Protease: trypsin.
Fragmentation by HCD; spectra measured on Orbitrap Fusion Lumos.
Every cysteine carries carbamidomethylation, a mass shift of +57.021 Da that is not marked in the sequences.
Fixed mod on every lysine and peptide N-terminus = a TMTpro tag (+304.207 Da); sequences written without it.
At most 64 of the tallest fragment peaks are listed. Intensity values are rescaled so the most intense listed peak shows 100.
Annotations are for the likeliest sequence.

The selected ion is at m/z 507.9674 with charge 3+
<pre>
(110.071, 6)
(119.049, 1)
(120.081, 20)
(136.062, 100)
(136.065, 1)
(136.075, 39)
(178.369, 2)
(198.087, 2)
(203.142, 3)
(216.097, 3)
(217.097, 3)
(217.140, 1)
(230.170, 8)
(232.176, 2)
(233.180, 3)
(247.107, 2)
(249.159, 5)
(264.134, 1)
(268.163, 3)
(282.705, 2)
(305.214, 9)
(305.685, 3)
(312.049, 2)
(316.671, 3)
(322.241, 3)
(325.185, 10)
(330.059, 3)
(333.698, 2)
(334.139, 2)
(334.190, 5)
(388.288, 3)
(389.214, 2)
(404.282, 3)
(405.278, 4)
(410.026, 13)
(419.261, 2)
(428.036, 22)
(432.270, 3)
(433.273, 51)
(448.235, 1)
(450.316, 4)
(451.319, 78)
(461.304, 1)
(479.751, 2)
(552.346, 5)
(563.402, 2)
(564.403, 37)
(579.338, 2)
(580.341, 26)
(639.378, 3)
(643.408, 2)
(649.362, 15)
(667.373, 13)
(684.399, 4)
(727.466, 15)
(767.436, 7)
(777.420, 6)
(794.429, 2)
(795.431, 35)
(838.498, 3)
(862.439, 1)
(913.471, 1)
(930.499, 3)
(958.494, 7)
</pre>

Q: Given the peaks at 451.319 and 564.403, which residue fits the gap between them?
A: Gap 113.084: leucine or isoleucine (L/I), residue mass 113.084.

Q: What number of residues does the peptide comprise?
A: Its length is 7 residues.

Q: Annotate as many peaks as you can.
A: 451.319 y1; 564.403 y2; 282.705 y2²⁺; 727.466 y3; 433.273 b1; 580.341 b2; 667.373 b3; 795.431 b4; 958.494 b5; 838.498 y4-NH3; 649.362 b3-H2O; 777.420 b4-H2O; 405.278 a1; 552.346 a2; 639.378 a3; 767.436 a4; 930.499 a5; 198.087 int(SQ-H2O); 216.097 int(SQ); 120.081 imm(F); 136.075 imm(Y); 305.214 intact tag

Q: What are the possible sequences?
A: QFSQYIK, 99%

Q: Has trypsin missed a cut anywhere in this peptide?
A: Count: 0.

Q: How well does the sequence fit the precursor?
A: A theoretical m/z of 507.9689 puts the error at -2.9 ppm.